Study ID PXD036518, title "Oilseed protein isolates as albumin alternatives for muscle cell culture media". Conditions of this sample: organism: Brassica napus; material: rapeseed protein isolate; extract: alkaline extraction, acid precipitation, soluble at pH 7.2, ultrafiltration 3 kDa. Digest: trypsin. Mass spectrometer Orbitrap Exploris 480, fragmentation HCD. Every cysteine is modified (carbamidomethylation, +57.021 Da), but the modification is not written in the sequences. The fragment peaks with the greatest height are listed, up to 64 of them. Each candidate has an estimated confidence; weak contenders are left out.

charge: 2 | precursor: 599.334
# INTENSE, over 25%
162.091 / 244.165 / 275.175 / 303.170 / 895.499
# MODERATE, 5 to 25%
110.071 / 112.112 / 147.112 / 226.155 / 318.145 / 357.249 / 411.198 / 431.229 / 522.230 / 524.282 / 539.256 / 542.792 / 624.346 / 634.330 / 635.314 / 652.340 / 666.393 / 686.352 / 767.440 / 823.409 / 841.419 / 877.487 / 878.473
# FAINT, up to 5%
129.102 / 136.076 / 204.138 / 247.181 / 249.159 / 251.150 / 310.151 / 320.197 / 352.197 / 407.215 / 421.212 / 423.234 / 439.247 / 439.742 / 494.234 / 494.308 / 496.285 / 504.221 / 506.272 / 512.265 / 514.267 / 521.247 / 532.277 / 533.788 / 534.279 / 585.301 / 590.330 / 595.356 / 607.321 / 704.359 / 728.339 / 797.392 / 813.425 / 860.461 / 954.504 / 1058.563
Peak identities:
mz,ion
147.112,y1
244.165,y2
357.249,y3
494.308,y4
595.356,y5
666.393,y6
767.440,y7
895.499,y8
1058.563,y9
303.170,b2
431.229,b3
532.277,b4
704.359,b6
841.419,b7
421.212,b7^2+
954.504,b8
129.102,y1-H2O
226.155,y2-H2O
877.487,y8-H2O
878.473,y8-NH3
439.247,y8-H2O^2+
439.742,y8-NH3^2+
514.267,b4-H2O
585.301,b5-H2O
686.352,b6-H2O
823.409,b7-H2O
112.112,a1
275.175,a2
813.425,a7
590.330,precursor-H2O^2+
251.150,int. HL
310.151,int. ATH
352.197,int. THL
411.198,int. TATH
423.234,int. ATHL
110.071,imm H
136.076,imm Y
Proposed sequence: [Delta:H(2)C(2)]-IYQTATHLPK
Probability: 80%